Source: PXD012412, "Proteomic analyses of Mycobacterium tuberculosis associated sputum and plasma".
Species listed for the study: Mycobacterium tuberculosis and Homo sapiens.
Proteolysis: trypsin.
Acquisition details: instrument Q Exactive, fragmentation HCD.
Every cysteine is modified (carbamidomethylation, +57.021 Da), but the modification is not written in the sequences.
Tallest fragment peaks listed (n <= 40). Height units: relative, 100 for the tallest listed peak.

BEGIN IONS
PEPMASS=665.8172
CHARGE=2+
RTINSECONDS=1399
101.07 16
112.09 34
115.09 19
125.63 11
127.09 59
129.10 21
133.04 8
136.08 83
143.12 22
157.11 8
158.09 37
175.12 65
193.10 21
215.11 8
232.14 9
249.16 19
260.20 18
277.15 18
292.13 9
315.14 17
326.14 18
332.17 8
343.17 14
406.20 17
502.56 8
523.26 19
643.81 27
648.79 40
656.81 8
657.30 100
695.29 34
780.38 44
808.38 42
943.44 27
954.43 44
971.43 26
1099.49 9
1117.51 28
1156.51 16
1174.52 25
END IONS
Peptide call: none found